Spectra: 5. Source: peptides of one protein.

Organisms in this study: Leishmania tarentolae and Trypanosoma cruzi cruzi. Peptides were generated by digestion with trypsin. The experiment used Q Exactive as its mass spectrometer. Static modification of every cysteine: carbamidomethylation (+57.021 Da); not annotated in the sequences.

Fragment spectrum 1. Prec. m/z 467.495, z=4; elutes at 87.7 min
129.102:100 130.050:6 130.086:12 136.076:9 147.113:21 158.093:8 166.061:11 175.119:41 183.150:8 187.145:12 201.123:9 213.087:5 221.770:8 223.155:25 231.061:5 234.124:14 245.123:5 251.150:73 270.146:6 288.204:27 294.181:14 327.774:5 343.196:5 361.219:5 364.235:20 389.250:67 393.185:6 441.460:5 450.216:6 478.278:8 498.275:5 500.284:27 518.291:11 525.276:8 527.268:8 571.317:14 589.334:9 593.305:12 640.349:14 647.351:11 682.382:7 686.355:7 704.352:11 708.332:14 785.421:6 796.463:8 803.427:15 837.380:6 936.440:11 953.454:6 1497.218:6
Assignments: 175.119 (y1), 288.204 (y2), 389.250 (y3), 518.291 (y4), 589.334 (y5), 704.352 (y6), 803.427 (y7), 251.150 (b2), 364.235 (b3), 478.278 (b4), 593.305 (b5), 708.332 (b6), 837.380 (b7), 936.440 (b8), 158.093 (y1-NH3), 500.284 (y4-H2O), 571.317 (y5-H2O), 686.355 (y6-H2O), 785.421 (y7-H2O), 223.155 (a2), 231.061 (int(DD)), 343.196 (int(KVD))
Sequence: LHLNDDEVKVDAETLR
How sure: confident, 99%
Competing matches: none close

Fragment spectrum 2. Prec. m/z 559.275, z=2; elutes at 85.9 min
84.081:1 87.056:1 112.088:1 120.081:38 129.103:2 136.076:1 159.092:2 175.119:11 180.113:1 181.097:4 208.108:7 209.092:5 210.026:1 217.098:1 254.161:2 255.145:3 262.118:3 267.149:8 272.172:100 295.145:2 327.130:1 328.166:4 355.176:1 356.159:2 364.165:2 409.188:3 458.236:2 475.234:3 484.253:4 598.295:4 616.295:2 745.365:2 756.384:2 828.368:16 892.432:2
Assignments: 175.119 (y1), 272.172 (y2), 484.253 (y4), 598.295 (y5), 745.365 (y6), 892.432 (y7), 254.161 (y2-H2O), 255.145 (y2-NH3), 208.108 (b2-H2O), 209.092 (b2-NH3), 355.176 (b3-H2O), 356.159 (b3-NH3), 616.295 (b5-H2O), 828.368 (b7-H2O), 262.118 (int(FN)), 267.149 (int(FF-CO)), 295.145 (int(FF)), 327.130 (int(NPD)), 409.188 (int(FFN)), 87.056 (immonium N), 112.088 (immonium R-NH3), 120.081 (immonium F)
Sequence: QPFFNPDPR
How sure: confident, 99%
Competing matches: none close

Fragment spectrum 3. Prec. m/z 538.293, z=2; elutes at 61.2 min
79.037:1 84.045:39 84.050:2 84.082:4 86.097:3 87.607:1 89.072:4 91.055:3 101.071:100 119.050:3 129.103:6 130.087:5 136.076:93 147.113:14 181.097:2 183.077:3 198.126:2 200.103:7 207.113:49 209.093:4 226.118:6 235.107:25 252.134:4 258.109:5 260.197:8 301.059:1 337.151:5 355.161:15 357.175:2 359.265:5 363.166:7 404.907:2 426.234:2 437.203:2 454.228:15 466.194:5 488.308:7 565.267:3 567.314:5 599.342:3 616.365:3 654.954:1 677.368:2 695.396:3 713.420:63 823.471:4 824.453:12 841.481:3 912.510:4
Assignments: 147.113 (y1), 260.197 (y2), 359.265 (y3), 488.308 (y4), 616.365 (y5), 713.420 (y6), 841.481 (y7), 912.510 (y8), 235.107 (b2), 363.166 (b3), 129.103 (y1-H2O), 130.087 (y1-NH3), 599.342 (y5-NH3), 823.471 (y7-H2O), 824.453 (y7-NH3), 207.113 (a2), 198.126 (int(QP-CO)), 200.103 (int(AQ)), 226.118 (int(QP)), 258.109 (int(QE)), 337.151 (int(PQE-H2O)), 355.161 (int(PQE)), 357.175 (int(QEV)), 454.228 (int(PQEV)), 567.314 (int(PQEVL)), 84.045 (immonium E-H2O), 84.082 (immonium K-NH3), 86.097 (immonium L/I), 101.071 (immonium Q), 136.076 (immonium Y)
Sequence: YAQPQEVLK
How sure: confident, 99%
Competing matches: none close

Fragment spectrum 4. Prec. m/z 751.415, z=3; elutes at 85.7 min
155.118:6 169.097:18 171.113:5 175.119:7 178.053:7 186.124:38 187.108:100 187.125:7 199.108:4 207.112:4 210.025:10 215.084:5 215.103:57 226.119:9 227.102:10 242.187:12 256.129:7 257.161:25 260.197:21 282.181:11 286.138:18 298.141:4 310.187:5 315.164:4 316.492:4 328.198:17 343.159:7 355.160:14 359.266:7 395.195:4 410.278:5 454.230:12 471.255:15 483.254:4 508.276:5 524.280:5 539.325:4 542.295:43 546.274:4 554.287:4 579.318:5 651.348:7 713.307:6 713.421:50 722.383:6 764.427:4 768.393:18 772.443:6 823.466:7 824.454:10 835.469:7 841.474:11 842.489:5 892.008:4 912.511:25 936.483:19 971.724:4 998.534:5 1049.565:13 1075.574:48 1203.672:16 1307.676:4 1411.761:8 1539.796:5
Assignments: 260.197 (y2), 359.266 (y3), 713.421 (y6), 841.474 (y7), 912.511 (y8), 1075.574 (y9), 1203.672 (y10), 215.103 (b2), 286.138 (b3), 343.159 (b4), 471.255 (b5), 542.295 (b6), 768.393 (b8), 936.483 (b10), 1049.565 (b11), 1411.761 (b14), 1539.796 (b15), 242.187 (y2-H2O), 823.466 (y7-H2O), 824.454 (y7-NH3), 454.230 (b5-NH3), 524.280 (b6-H2O), 187.108 (a2), 315.164 (a4), 169.097 (int(AP)), 171.113 (int(VA)), 186.124 (int(GK)), 199.108 (int(PE-CO)), 226.119 (int(QP)), 227.102 (int(PE)), 257.161 (int(AGK)), 282.181 (int(PAI)), 298.141 (int(APE)), 328.198 (int(AGKA)), 355.160 (int(PQE)), 395.195 (int(APEP)), 410.278 (int(PAIK)), 508.276 (int(PEPAI)), 187.125 (int(GK) iso1)
Sequence: DVAGKAPEPAIKYAQPQEVLK
How sure: confident, 99%
Competing matches: none close

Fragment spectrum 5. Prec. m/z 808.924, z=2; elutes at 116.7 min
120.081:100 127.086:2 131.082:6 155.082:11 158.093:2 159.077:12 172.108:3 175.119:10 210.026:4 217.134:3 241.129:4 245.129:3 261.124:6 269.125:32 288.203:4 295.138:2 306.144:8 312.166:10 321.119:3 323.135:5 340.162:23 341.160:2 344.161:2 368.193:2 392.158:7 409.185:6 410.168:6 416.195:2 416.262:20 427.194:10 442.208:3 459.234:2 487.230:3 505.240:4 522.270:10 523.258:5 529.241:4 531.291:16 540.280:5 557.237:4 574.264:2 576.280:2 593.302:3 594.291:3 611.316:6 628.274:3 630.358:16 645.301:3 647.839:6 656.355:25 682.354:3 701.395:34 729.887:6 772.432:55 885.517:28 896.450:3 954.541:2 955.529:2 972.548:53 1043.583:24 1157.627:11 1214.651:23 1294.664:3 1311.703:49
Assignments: 175.119 (y1), 288.203 (y2), 416.262 (y3), 531.291 (y4), 630.358 (y5), 701.395 (y6), 772.432 (y7), 885.517 (y8), 972.548 (y9), 1043.583 (y10), 1157.627 (y11), 1214.651 (y12), 1311.703 (y13), 656.355 (y13++), 729.887 (y14++), 159.077 (b2), 306.144 (b3), 574.264 (b6), 645.301 (b7), 158.093 (y1-NH3), 954.541 (y9-H2O), 955.529 (y9-NH3), 647.839 (y13-NH3++), 442.208 (b5-H2O), 557.237 (b6-NH3), 628.274 (b7-NH3), 131.082 (a2), 127.086 (int(PG-CO)), 155.082 (int(PG)), 217.134 (int(FP-CO)), 245.129 (int(FP)), 269.125 (int(PGN)), 340.162 (int(PGNA)), 416.195 (int(FPGN)), 427.194 (int(PGNAS)), 540.280 (int(PGNASL)), 120.081 (immonium F)
Sequence: SAFPGNASLAAVDQLR
How sure: confident, 99%
Competing matches: none close

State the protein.
Uncharacterized protein (LtaPh_2719700, A0A640KKQ5, Leishmania tarentolae).

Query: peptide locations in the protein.
SAFPGNASLAAVDQLR (218-233), LHLNDDEVKVDAETLR (631-646), DVAGKAPEPAIKYAQPQEVLK (717-737), YAQPQEVLK (729-737), QPFFNPDPR (965-973).

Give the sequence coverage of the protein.
Coverage: 62 of 1249 residues, 5%.